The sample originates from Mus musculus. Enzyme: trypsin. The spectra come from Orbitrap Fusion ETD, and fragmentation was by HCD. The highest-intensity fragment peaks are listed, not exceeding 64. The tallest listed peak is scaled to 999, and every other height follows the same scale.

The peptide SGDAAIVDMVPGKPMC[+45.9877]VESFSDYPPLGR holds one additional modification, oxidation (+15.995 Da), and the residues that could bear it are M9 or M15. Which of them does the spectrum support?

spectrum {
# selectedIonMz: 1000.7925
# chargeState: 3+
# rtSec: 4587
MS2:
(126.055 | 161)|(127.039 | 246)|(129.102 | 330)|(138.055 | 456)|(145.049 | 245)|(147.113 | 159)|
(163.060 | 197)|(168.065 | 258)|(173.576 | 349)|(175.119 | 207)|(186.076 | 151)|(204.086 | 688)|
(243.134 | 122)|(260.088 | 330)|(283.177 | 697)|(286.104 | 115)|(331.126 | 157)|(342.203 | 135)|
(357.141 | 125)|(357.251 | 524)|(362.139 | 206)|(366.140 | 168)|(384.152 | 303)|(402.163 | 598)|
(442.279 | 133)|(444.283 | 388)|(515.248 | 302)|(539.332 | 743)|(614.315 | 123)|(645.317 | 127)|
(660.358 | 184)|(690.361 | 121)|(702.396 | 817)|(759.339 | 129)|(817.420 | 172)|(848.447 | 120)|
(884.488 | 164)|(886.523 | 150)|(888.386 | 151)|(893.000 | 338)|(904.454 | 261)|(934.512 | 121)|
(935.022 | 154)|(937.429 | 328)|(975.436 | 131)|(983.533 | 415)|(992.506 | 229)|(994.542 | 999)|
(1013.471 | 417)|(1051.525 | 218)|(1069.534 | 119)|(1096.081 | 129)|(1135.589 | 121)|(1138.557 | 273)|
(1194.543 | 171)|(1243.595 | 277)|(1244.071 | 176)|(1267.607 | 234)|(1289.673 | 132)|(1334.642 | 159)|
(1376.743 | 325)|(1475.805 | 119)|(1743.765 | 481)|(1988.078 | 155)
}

M9 bears the modification, and the peptide is SGDAAIVDM[+15.9949]VPGKPMC[+45.9877]VESFSDYPPLGR. What is seen for y18^2 at 1013.471 and y15 at 1743.765 fits M9 and does not fit M15.

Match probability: 0.99
Labelled peaks: y1 at 175.119, y4 at 442.279, y5 at 539.332, y6 at 702.396, y7 at 817.420, y8 at 904.454, y9 at 1051.525, y10 at 1138.557, y11 at 1267.607, y15 at 1743.765, y18^2 at 1013.471, b3 at 260.088, b4 at 331.126, b5 at 402.163, b6 at 515.248, b7 at 614.315, b5-H2O at 384.152, internal PGK at 283.177, internal VDM[+15.9949] at 362.139